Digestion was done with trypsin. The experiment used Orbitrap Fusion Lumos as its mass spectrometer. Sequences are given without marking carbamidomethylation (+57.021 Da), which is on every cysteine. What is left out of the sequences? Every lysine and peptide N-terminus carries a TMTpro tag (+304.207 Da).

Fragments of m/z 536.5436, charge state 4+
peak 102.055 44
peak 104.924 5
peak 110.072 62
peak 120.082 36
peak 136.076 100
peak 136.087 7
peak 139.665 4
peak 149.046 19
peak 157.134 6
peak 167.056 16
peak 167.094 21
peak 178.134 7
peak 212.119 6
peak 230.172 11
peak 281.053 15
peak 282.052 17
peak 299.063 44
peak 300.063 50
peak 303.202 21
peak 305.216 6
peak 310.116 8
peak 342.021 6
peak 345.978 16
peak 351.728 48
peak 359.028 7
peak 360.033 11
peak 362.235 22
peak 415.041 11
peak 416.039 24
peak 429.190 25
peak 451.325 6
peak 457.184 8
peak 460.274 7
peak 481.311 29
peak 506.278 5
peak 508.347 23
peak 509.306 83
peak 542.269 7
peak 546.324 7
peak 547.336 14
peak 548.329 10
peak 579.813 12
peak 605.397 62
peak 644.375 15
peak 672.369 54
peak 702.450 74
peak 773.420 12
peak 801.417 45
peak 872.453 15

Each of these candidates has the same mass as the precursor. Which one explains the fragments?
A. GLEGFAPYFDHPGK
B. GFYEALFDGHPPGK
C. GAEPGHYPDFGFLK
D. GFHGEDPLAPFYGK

Selected: B, GFYEALFDGHPPGK. Matches among the b and y ions: 5 for A, 13 for B, 2 for C and 4 for D.

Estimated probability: 99%
Annotated peaks:
* 102.055 = imm. E
* 110.072 = imm. H
* 120.082 = imm. F
* 136.076 = imm. Y
* 303.202 = y3++
* 305.216 = cleaved tag
* 310.116 = int(DGH)
* 351.728 = y4++
* 362.235 = b1
* 451.325 = y1
* 457.184 = int(FDGH)
* 481.311 = a2
* 506.278 = y7++
* 508.347 = y2
* 509.306 = b2
* 579.813 = y8++
* 605.397 = y3
* 644.375 = a3
* 672.369 = b3
* 702.450 = y4
* 773.420 = a4
* 801.417 = b4
* 872.453 = b5